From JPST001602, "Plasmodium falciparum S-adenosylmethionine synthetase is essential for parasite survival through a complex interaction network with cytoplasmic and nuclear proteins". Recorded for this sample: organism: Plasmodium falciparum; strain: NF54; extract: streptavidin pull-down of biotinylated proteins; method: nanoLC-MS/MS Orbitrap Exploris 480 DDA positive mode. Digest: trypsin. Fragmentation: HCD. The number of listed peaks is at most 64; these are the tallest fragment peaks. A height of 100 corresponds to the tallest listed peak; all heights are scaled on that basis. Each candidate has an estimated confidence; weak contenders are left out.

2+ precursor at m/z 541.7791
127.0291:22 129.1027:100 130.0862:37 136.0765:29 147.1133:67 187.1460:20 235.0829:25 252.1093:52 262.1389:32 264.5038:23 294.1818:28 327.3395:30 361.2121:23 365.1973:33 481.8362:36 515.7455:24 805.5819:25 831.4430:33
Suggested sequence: NHLEEVVDK
Confidence in the match: 0.99
PTMs: none | Molecular formula: C46H75N13O17 | Mass error: +3.0 ppm | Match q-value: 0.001 | Measured neutral mass: 1081.544 Da
Peaks accounted for:
129.1027: y1-H2O
130.0862: y1-NH3
147.1133: y1
235.0829: b2-NH3
252.1093: b2
262.1389: y2
361.2121: y3
365.1973: b3
831.4430: y7